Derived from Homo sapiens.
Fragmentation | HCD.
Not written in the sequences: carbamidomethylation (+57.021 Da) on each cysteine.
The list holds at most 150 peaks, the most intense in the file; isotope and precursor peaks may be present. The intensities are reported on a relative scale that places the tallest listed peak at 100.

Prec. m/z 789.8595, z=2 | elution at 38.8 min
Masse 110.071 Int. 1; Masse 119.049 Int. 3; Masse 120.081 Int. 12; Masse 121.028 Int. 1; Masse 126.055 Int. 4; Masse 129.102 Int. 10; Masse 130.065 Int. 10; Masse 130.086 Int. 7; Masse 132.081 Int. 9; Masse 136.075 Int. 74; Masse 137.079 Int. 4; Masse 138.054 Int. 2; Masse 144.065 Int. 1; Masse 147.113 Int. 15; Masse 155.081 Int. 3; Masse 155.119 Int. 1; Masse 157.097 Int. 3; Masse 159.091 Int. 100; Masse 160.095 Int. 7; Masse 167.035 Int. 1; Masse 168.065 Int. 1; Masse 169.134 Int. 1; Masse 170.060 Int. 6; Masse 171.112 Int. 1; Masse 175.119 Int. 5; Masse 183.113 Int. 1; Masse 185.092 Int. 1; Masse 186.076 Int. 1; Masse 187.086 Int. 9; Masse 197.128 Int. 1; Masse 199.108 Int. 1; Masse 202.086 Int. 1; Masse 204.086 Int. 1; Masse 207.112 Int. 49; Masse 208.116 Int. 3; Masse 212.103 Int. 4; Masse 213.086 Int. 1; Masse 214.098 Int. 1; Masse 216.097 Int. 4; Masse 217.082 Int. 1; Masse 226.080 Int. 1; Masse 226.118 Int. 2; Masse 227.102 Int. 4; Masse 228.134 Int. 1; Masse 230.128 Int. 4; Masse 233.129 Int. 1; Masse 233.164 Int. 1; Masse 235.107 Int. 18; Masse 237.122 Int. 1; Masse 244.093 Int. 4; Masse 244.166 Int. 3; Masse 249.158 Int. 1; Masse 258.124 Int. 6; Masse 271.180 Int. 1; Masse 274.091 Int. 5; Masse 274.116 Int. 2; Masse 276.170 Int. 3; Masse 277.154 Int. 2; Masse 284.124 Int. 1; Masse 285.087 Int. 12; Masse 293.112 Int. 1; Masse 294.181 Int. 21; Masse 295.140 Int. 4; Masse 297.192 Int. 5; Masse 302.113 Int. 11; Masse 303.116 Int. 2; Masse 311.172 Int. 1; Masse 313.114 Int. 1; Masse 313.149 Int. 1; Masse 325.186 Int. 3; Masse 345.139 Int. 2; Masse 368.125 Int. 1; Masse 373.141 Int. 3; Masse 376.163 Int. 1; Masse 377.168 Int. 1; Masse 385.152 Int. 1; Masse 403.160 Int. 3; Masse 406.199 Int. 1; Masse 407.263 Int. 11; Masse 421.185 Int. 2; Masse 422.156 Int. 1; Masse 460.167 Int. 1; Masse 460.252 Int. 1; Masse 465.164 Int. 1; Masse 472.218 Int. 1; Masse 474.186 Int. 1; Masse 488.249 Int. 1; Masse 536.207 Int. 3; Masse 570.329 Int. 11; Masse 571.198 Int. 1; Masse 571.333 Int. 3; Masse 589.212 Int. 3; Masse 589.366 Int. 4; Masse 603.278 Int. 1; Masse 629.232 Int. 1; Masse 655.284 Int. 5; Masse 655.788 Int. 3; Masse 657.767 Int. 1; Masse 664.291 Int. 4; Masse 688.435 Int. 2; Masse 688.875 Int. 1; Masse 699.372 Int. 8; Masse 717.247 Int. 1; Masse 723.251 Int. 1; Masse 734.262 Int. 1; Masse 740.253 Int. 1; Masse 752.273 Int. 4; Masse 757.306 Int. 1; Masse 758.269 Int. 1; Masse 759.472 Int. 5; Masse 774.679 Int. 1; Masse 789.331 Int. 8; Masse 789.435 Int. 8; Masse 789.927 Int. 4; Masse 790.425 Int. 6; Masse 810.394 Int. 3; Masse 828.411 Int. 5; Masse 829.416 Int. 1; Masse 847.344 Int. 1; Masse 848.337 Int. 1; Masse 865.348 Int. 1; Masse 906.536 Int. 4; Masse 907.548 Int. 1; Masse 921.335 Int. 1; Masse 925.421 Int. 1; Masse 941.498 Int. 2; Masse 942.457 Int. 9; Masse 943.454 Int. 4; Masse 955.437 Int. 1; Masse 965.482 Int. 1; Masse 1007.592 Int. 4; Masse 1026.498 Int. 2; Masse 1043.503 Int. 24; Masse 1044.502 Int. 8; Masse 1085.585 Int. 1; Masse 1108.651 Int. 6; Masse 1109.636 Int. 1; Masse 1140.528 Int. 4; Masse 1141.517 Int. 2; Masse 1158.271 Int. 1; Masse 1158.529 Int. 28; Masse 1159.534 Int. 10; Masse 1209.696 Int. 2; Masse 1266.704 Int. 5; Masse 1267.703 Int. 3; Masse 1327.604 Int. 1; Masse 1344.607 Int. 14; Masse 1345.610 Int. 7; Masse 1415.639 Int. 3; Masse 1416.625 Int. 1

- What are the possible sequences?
  YAWDTNEEYLFK (confidence 0.99)

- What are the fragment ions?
  159.091 (imm W); 136.075 (imm Y); 207.112 (a2); 1158.529 (y9); 1043.503 (y8); 294.181 (y2); 235.107 (b2); 147.113 (y1); 1344.607 (y10); 120.081 (imm F); 570.329 (y4); 407.263 (y3); 302.113 (internal WD); 1159.534 (y9 isotope); 129.102 (y1-18); 942.457 (y7); 699.372 (y5); 1044.502 (y8 isotope); 160.095 (imm W isotope); 130.086 (y1-17); 1345.610 (y10 isotope); 258.124 (internal AW); 828.411 (y6); 943.454 (y7 isotope); 216.097 (internal TN); 1140.528 (y9-18); 137.079 (imm Y isotope); 230.128 (internal AW-28); 244.093 (internal NE); 664.291 (y10-17(2+)); 208.116 (a2 isotope); 403.160 (internal WDT); 536.207 (b4); 810.394 (y6-18); 1415.639 (y11); 276.170 (y2-18); 571.333 (y4 isotope); 274.116 (internal WD-28); 421.185 (b3); 277.154 (y2-17); 303.116 (internal WD isotope); 345.139 (internal TNE); 422.156 (internal EEY); 474.186 (internal TNEE); 226.080 (internal NE-18); 925.421 (y7-17); 829.416 (y6 isotope); 217.082 (internal DT); 460.167 (internal DTNE); 406.199 (y6-17(2+)); 385.152 (internal WDT-18); 293.112 (internal EY)

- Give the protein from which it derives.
  Collectrin (CLTRN, Q9HBJ8), residues 40 to 51.

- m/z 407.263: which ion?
  The peak at m/z 407.263 is the ion y3, which here means the last 3 residues (LFK), charge 1+.

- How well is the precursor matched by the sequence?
  The theoretical m/z is 789.8592, which gives an error of +0.4 ppm.